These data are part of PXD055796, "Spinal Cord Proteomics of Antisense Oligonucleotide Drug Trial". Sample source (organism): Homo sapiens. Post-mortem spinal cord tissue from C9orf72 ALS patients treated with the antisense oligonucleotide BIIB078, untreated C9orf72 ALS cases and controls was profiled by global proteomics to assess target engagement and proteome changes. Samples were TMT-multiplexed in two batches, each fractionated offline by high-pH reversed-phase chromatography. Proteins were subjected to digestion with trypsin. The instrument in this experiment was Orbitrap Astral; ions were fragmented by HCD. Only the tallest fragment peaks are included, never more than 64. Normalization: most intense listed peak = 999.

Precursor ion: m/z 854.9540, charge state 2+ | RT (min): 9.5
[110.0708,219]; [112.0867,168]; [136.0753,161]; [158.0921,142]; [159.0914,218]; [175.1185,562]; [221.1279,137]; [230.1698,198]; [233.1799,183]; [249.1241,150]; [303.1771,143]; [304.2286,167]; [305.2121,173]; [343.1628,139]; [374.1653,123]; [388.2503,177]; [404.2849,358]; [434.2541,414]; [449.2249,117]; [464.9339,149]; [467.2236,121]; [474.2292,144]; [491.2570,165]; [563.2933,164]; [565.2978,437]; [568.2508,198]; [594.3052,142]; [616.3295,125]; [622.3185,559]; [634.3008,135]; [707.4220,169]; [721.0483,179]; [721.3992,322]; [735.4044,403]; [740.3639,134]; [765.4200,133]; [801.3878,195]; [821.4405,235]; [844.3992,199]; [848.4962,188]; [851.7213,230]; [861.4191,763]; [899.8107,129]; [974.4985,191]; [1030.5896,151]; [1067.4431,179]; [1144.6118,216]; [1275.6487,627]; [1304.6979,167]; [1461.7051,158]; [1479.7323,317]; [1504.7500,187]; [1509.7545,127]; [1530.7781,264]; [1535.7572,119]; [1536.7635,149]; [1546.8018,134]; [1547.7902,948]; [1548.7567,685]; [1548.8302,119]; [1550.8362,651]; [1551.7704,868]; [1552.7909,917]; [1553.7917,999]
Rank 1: [+304.2071]-EMGIIPSWGGTTR
Confidence: very strong, 99%
Modified residues: a TMTpro tag on the N-terminus; Calculated mass: 1707.8939 Da; Precursor error: -0.3 ppm; Bond coverage: 7 of 12; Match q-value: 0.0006; Source protein: Ethylmalonyl-CoA decarboxylase (ECHDC1, Q9NTX5); Protein positions: 186-198; Measured neutral mass: 1707.893 Da; Residues the ladder does not order: P6-W8, G9-T12
Fragment matches: y1 +R at 175.1185, y5 at 491.2570, y8 +PSW at 861.4191, y9 +I at 974.4985, y11 +GI at 1144.6118, b1 +[+304.2071]-E at 434.2541, b2 +M at 565.2978, b3 +G at 622.3185, b4 +I at 735.4044, b5 +I at 848.4962, y1-NH3 at 158.0921, y5-NH3 at 474.2292, y8-NH3 at 844.3992, imm(R-NH3) at 112.0867, imm(W) at 159.0914, cleaved tag at 305.2121